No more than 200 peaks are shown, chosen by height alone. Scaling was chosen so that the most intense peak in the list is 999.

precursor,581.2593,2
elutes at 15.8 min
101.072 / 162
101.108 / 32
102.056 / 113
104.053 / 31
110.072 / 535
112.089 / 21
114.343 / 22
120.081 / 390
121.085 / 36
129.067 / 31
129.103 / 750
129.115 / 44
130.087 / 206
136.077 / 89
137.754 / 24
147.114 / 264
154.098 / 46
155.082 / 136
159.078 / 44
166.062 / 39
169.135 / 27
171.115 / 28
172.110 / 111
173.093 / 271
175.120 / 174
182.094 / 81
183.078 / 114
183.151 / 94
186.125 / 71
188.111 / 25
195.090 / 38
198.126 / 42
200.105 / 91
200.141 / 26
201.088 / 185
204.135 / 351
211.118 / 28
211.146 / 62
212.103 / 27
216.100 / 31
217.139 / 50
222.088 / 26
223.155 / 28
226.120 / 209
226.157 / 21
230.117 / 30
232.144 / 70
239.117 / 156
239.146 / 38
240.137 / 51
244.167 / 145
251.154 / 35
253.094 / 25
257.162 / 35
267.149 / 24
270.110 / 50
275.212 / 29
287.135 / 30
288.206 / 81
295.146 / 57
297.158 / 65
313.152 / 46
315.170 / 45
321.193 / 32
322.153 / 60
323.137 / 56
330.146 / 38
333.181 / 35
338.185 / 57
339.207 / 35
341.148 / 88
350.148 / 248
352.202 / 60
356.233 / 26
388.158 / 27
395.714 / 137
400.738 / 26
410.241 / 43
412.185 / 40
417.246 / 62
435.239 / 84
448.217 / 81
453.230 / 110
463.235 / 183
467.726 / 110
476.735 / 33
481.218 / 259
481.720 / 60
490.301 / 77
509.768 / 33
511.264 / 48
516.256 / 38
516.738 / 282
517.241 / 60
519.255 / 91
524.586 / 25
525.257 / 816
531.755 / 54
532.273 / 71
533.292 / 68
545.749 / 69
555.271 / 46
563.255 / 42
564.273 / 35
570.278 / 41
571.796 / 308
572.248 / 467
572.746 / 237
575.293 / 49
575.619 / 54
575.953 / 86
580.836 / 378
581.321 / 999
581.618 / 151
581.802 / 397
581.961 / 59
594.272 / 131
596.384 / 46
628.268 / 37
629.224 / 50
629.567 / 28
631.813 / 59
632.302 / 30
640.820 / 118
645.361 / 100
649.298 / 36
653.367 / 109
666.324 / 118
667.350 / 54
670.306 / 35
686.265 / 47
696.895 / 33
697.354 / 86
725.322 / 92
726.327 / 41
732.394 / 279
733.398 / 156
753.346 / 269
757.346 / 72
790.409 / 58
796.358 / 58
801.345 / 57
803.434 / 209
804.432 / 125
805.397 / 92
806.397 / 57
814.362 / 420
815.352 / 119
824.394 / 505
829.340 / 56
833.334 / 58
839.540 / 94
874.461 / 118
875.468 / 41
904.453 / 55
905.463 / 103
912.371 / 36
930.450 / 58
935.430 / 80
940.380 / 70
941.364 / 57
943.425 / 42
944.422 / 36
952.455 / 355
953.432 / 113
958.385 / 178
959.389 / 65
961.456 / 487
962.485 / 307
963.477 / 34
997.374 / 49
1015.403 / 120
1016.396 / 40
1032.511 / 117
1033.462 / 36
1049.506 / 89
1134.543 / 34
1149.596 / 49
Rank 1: EAFGSDSLEGK with a sodium ion in place of a proton (+21.982 Da) (unlocalised) - probable, 90%
Protein match: Leucine dehydrogenase (DEACI_2530, A0A8S0WGR4); Residues: 164-174; Neutral mass: 1160.504 Da
Explained peaks:
immonium K 101.108
a1 102.056
immonium F 120.081
immonium F isotope 121.085
y1-H2O 129.103
y1-NH3 130.087
y1 147.114
a2 173.093
b2-H2O 183.078
y2-H2O 186.125
b2 201.088
y2 204.135
y5++ 267.149
y3-H2O 315.170
b3-H2O 330.146
y3 333.181
y9++ 481.218
y9++ isotope 481.720
y10++ 516.738
y10++ isotope 517.241
y5 533.292
parent-H2O++ 572.248
parent-H2O++ isotope 572.746
b6 629.224
y6 670.306
y7 757.346
y8-H2O 796.358
a8 801.345
y8 814.362
b8 829.340
b9-H2O 940.380
y9-H2O 943.425
y9-H2O isotope 944.422
b9 958.385
b9 isotope 959.389
b10 1015.403

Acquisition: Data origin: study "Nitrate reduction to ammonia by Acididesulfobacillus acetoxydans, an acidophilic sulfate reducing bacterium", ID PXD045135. The biological source of the sample is Acididesulfobacillus acetoxydans. Experimental condition: strain: DSM 29876; material: cells; medium: anoxic basal medium with glycerol and yeast extract; time: mid-exponential phase; treatment: nitrate as electron acceptor (20 mM nitrate). The proteins were cleaved with trypsin. Fragmentation was carried out by HCD, with Orbitrap Exploris 480 as the instrument.